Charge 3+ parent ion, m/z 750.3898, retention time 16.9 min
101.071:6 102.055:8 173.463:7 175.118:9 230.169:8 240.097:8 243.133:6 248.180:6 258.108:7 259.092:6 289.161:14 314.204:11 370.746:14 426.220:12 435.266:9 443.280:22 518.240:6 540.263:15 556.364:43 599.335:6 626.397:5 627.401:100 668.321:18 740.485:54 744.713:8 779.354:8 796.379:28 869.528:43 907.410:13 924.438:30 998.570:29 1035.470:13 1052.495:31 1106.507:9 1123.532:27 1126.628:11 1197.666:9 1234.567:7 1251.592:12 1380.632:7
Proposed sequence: [TMT6plex]-AAAIALEEQAQQQQNHNR
Conf.: 0.99
Modified residues: a TMT 6/10/11-plex tag on the N-terminus | Explained intensity: 91% | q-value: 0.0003 | Protein's organism: Chaetomium thermophilum | Neutral mass: 2248.148 Da | Residues whose order the peaks leave open: A1-A3
Fragment ions:
m/z 101.071: immonium Q
m/z 102.055: immonium E
m/z 175.118: y1
m/z 230.169: tag ion
m/z 240.097: internal-EQ-H2O
m/z 243.133: internal-LE
m/z 258.108: internal-EQ
m/z 259.092: internal-EE
m/z 289.161: y2
m/z 426.220: y3
m/z 443.280: b3
m/z 518.240: y8-NH3^2
m/z 540.263: y4
m/z 556.364: b4
m/z 627.401: b5
m/z 668.321: y5
m/z 740.485: b6
m/z 744.713: parent-NH3^3
m/z 779.354: y6-NH3
m/z 796.379: y6
m/z 869.528: b7
m/z 907.410: y7-NH3
m/z 924.438: y7
m/z 998.570: b8
m/z 1035.470: y8-NH3
m/z 1052.495: y8
m/z 1106.507: y9-NH3
m/z 1123.532: y9
m/z 1126.628: b9
m/z 1197.666: b10
m/z 1234.567: y10-NH3
m/z 1251.592: y10
m/z 1380.632: y11

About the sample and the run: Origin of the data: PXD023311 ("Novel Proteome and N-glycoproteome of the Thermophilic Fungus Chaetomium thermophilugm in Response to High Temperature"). The sample under study is from Thermochaetoides thermophila. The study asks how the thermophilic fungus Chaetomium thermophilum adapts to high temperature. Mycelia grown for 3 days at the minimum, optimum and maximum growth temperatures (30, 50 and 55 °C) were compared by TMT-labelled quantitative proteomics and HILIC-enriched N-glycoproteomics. Experimental condition: strain: CGMCC 3.17990; material: mycelium; medium: CCM medium; time: 3 days growth; temperature: 30, 50 and 55 °C mixed in one TMT set; fraction: 12. enzyme=trypsin. The peptide ions were fragmented by HCD; the mass spectrometer was Q Exactive Plus.